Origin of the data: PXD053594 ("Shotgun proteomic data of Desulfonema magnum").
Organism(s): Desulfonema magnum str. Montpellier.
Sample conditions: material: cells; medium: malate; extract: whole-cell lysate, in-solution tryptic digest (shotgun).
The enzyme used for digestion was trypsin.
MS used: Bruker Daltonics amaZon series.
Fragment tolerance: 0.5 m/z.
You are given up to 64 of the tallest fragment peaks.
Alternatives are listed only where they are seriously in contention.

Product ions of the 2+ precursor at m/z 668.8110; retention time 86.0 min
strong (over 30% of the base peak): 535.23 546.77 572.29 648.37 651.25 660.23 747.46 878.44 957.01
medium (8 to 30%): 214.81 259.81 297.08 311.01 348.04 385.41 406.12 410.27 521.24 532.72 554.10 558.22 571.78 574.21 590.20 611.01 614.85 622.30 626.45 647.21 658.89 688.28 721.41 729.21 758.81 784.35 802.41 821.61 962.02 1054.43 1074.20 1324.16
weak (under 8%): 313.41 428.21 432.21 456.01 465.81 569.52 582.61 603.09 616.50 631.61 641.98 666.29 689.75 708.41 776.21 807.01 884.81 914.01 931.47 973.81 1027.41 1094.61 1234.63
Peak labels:
ion	m/z
y_4	406.12
y_5	535.23
y_6	648.37
y_7	747.46
y_8	878.44
y_10	1094.61
b_5	590.20
b_7	802.41
b_8	931.47
b_5-H2O	572.29
b_7-H2O	784.35
precursor-H2O²⁺	660.23
First choice: EISEMVLEDSGK - firm
PTMs: none | Elemental formula: C55H93N13O23S | Calculated monoisotopic mass: 1335.6228 Da | Mass error: -11.5 ppm | Intensity explained: 40% | Bonds covered: 6 of 11 | Organism: Desulfonema magnum | Neutral mass: 1335.607 Da | Residues whose order the peaks leave open: E1-I2, S3-E4, D9-K12